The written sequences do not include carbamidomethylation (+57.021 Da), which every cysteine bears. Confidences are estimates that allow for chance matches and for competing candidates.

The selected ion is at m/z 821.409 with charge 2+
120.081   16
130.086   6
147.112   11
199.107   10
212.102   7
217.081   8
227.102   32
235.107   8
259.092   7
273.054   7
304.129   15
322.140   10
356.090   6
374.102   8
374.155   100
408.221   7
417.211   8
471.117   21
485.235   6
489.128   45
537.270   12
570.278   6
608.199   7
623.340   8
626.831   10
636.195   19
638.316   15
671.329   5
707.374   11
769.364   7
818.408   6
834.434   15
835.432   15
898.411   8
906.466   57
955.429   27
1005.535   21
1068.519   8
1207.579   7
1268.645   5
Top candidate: SFSIPNPVETPVPEE
Match confidence: 90%
Formula: C74H112N16O26 | Calculated monoisotopic mass: 1640.7934 Da | Bonds covered: 6 of 14 | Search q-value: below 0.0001
Explained peaks: 374.155 (y3); 570.278 (y5); 671.329 (y6); 1207.579 (y11); 235.107 (b2); 322.140 (b3); 1268.645 (b12); 259.092 (y2-H2O); 304.129 (b3-H2O); 417.211 (b4-H2O); 408.221 (internal PNPV); 623.340 (internal PVETPV); 638.316 (internal PNPVET); 120.081 (imm(F))
Another precursor seems to contribute: LGIPTALTNDANAAAIGEMTYGAAR/3 at m/z 821.42, with 769.364 (y7); 898.411 (y8); 955.429 (y9); 1068.519 (y10)

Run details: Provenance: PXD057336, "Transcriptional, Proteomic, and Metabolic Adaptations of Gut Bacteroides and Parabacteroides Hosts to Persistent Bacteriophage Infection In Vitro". Digest: trypsin. Spectra from Orbitrap Exploris 480, fragmentation method HCD.